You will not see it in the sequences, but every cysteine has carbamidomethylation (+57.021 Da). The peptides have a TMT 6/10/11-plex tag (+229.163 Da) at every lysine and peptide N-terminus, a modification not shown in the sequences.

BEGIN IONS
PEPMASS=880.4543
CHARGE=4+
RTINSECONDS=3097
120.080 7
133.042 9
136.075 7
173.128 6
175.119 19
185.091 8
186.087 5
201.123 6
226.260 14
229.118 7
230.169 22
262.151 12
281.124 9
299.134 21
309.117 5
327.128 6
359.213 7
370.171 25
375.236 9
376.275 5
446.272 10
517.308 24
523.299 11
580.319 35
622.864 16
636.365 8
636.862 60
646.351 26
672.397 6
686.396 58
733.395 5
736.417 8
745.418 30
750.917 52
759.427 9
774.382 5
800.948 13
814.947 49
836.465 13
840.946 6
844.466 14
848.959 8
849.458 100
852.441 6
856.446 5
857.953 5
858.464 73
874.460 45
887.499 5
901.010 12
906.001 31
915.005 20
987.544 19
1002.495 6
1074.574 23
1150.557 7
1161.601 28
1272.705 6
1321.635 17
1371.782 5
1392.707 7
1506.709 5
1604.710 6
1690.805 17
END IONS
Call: EAEKENLVEQSIPSNACSSLEVEAAISR (confidence 0.99)
Calculated monoisotopic mass: 3517.7976 Da; Mass error: -2.7 ppm; Share of listed intensity explained: 81%; Protein: Targeting protein for Xklp2 (TPX2, Q9ULW0); Protein's organism: Homo sapiens
Labelled peaks:
- b11-H2O 2+, 849.458
- b11 2+, 858.464
- b7 2+, 636.862
- b8 2+, 686.396
- b9 2+, 750.917
- b10 2+, 814.947
- y8, 874.460
- b6 2+, 580.319
- b12-H2O 2+, 906.001
- y7, 745.418
- y11, 1161.601
- y6, 646.351
- internal PSNA, 370.171
- y5, 517.308
- y10, 1074.574
- intact tag, 230.169
- internal PSN, 299.134
- b12 2+, 915.005
- y9, 987.544
- y1, 175.119
- y16, 1690.805
- y12, 1321.635
- y2, 262.151
- b5 2+, 523.299
- y4, 446.272
- immonium C(cam), 133.042
- internal PSN-H2O, 281.124
- y3, 375.236
- internal PS, 185.091
- internal VE, 229.118
- b1, 359.213
- internal SI, 201.123
- b7, 1272.705
- internal SI-CO, 173.128
- b8, 1371.782
- y14, 1506.709
- y8-H2O, 856.446
- internal NA, 186.087

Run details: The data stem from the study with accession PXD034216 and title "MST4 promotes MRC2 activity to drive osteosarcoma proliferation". The sample was taken from Homo sapiens. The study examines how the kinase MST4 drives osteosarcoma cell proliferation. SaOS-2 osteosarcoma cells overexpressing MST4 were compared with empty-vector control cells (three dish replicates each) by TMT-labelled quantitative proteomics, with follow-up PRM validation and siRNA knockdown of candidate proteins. Conditions of this sample: strain: SaOS-2; material: osteosarcoma cells; tmt mix: MST4 overexpression and empty vector control, three replicates each. Cleavage enzyme: trypsin. The spectra come from Orbitrap Fusion, and fragmentation was by HCD.